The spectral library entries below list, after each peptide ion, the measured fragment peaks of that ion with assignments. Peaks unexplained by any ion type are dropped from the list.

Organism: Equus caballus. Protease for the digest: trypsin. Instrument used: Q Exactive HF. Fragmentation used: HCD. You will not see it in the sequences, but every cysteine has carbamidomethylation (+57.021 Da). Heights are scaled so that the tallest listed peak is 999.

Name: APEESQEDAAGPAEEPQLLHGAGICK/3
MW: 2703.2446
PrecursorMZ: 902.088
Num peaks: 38
129.102 287 y1-H2O
130.086 108 y1-NH3
141.102 322 a2
147.113 180 y1
169.097 396 b2
226.118 477 int PQ
227.102 230 int PE
259.090 102 int EE
297.156 118 int AAGP
298.139 439 b3
307.143 478 y2
337.151 130 int EPQ-H2O
339.203 136 int PQL
355.162 152 int EPQ
356.145 342 int PEE
371.686 136 y7^2
427.183 431 b4
477.250 166 y4
484.202 146 int EEPQ
514.215 105 b5
597.327 535 y11^2
605.307 611 y6
652.844 102 y12-H2O^2
742.366 640 y7
771.315 127 b7
810.417 233 y15^2
838.418 253 y8-NH3
838.921 336 y16^2
855.447 389 y8
886.333 207 b8
939.363 110 b9-H2O
957.372 199 b9
968.530 227 y9
1028.415 153 b10
1085.449 290 b11
1193.644 999 y11
1322.692 146 y12
1451.727 118 y13
Assignment confidence: 98%

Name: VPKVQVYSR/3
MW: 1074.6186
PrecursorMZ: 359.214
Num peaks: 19
136.076 410 imm Y
158.092 55 y1-NH3
175.119 410 y1
197.128 69 b2
204.134 206 b4-NH3^2
226.155 357 int PK
228.134 103 int VQ
245.124 56 y2-NH3
262.151 105 y2
325.224 182 b3
425.213 239 y3
440.256 237 y7^2
488.782 276 y8^2
524.281 232 y4
634.330 51 y5-H2O
635.313 95 y5-NH3
652.339 544 y5
751.409 999 y6
879.502 193 y7
Assignment confidence: 99%

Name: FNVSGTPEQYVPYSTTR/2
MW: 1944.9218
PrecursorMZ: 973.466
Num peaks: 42
120.081 168 imm F
136.076 23 imm Y
159.077 25 int GT
175.120 59 y1
186.124 33 int NV-CO
187.109 34 int VS
199.108 33 int TP
214.118 43 int NV
227.103 45 int PE
234.124 36 a2
245.093 58 b2-NH3
246.109 33 int SGT
262.119 521 b2
276.167 24 y2
355.161 114 int PEQ
361.187 105 b3
377.215 29 y3
431.197 34 b4-NH3
448.220 48 b4
464.247 48 y4
518.223 78 int PEQY
578.295 23 a6
588.280 61 b6-H2O
606.287 88 b6
617.293 68 int PEQYV
627.314 24 y5
670.824 45 y11^2
706.356 27 y6-H2O
707.336 67 y6-NH3
724.362 999 y6
823.430 155 y7
986.493 166 y8
1097.536 25 y9-NH3
1114.553 127 y9
1243.586 56 y10
1323.630 31 y11-NH3
1340.649 951 y11
1441.711 47 y12
1480.714 23 y13-H2O
1498.719 138 y13
1567.734 33 y14-H2O
1585.745 144 y14
Assignment confidence: 99%

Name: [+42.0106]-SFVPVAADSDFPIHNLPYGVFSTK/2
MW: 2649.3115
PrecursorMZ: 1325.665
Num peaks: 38
120.081 421 imm F
129.102 43 y1-H2O
147.112 54 y1
169.133 143 int VP-CO
197.128 153 int VP
248.162 101 y2
259.108 999 b2-H2O
268.166 309 int PVA
277.118 437 b2
335.193 160 y3
339.202 156 int PVAA
348.192 200 a3
376.187 470 b3
454.229 165 int PVAAD
473.238 118 b4
482.262 208 y4
572.303 52 b5
575.327 53 int PIHNL
638.358 102 y6
643.343 46 b6
736.891 56 y13^2
801.417 43 y7
810.425 74 y14^2
880.460 44 y8-H2O
898.465 544 y8
911.453 63 y16^2
1004.488 56 y18^2
1011.553 121 y9
1040.004 57 y19^2
1125.593 157 y10
1129.563 50 y21-NH3^2
1138.080 288 y21^2
1262.642 166 y11
1472.784 215 y13
1619.863 104 y14
1639.748 54 b15
1752.840 38 b16
2275.137 50 y21
Assignment confidence: 99%

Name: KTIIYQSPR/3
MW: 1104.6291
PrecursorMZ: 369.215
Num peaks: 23
101.071 26 imm Q
112.087 26 imm R-NH3
136.076 276 imm Y
157.108 17 y1-H2O
158.092 35 y1-NH3
175.119 288 y1
212.139 26 b2-H2O
213.123 14 b2-NH3
230.150 21 b2
254.161 42 y2-H2O
255.145 110 y2-NH3
272.171 999 y2
325.224 15 b3-H2O
343.234 41 b3
359.203 108 y3
428.323 23 a4
438.307 13 b4-H2O
456.318 54 b4
469.249 24 y4-H2O
470.236 80 y4-NH3
487.263 69 y4
633.301 13 y5-NH3
650.327 19 y5
Assignment confidence: 99%

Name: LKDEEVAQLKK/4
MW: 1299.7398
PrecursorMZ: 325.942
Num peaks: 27
101.071 81 imm Q
102.055 158 imm E
129.102 999 y1-H2O
130.086 117 y1-NH3
147.112 201 y1
242.186 222 b2
250.166 102 y4-NH3^2
257.197 53 y2-H2O
275.208 250 y2
294.197 227 y5^2
299.171 41 int VAQ
313.188 60 int AQL
343.731 51 y6^2
355.161 68 int KDE-H2O
357.212 49 b3
373.172 71 int KDE
374.118 81 int DEE
388.292 244 y3
399.246 47 y7-H2O^2
468.245 37 b4-H2O
498.339 109 y4-H2O
499.324 290 y4-NH3
502.215 205 int KDEE
516.350 159 y4
570.361 34 y5-NH3
587.387 410 y5
686.458 35 y6
Assignment confidence: 99%